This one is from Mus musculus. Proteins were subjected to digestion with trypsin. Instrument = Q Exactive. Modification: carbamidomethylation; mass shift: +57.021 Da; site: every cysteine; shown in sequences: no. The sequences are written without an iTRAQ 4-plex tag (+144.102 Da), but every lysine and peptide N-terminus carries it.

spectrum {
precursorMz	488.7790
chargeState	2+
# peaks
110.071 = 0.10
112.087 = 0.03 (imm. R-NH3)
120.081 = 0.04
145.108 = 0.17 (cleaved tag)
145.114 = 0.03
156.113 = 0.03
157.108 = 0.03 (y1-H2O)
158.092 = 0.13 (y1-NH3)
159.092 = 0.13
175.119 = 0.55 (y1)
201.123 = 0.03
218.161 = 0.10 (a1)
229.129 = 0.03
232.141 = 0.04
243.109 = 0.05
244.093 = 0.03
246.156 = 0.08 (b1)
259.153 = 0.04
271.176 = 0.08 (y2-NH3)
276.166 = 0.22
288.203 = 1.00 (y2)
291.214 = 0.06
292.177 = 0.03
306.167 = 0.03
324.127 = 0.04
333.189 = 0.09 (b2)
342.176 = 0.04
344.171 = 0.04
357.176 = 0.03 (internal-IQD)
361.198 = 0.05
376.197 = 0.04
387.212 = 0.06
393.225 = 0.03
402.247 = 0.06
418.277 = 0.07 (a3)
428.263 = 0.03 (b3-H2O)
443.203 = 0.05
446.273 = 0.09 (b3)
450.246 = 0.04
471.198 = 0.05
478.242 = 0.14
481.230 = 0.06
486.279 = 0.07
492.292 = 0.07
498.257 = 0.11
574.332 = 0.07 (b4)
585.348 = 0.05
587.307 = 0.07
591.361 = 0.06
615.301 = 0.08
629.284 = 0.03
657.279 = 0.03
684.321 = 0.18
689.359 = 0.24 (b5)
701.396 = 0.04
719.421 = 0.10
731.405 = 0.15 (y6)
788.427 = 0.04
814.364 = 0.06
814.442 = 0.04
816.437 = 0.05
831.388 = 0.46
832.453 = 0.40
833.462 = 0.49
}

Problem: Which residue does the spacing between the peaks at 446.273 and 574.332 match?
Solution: The peaks are 128.059 apart, matching glutamine (Q) with residue mass 128.059.

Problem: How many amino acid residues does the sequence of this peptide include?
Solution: Residue count: 7.

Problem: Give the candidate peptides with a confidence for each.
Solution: TSIQDLR (0.98)

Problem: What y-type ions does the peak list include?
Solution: y1, y2 and y6.

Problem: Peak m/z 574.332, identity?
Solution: m/z 574.332 corresponds to b4, i.e. the first 4 residues (TSIQ), charge 1+.

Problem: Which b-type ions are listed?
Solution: b1, b2, b3, b4 and b5.